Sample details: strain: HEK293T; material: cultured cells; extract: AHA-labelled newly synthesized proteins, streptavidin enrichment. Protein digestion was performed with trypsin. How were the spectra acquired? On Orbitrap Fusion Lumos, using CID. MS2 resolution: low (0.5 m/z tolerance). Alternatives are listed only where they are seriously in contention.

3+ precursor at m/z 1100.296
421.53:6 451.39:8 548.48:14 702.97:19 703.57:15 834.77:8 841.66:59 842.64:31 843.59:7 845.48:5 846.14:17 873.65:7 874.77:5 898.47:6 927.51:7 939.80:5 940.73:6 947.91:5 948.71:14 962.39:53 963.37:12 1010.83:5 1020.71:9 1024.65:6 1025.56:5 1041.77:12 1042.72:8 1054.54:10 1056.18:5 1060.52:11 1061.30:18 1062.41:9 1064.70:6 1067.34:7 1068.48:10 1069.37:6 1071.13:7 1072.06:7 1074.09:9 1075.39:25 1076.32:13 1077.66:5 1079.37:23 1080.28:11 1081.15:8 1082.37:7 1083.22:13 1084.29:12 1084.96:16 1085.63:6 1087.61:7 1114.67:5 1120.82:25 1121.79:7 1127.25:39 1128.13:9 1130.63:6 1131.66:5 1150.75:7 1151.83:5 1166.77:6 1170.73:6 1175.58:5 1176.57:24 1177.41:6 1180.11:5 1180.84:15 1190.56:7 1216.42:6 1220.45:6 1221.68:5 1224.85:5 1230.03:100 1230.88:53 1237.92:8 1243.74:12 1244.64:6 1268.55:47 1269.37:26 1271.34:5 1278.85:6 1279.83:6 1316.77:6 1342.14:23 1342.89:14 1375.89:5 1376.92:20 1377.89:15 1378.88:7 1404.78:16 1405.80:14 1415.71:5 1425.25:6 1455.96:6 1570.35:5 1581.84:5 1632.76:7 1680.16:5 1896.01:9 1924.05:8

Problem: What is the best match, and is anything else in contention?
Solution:
#1 [TMTpro]-EK[TMTpro]EELIEEWQPEPLVPPVPK[TMTpro] 99%

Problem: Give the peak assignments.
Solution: 1230.03: b15^2 | 841.66: y5 | 962.39: b10^2 | 842.64: y5 iso1 | 1075.39: b12^2 | 1079.37: y16-H2O^2 | 1376.92: y10 | 846.14: y12^2 | 1377.89: y10 iso1 | 548.48: y2 | 451.39: y1 | 1237.92: b5 | 1150.75: y8 | 1279.83: y9 | 940.73: y6 | 421.53: y5^2 | 1151.83: y8 iso1 | 1010.83: b11^2

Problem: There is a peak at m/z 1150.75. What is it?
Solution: Assignment for m/z 1150.75: y8, i.e. the last 8 residues (PLVPPVPK), charge 1+.

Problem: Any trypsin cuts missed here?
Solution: The peptide has 1, after K2.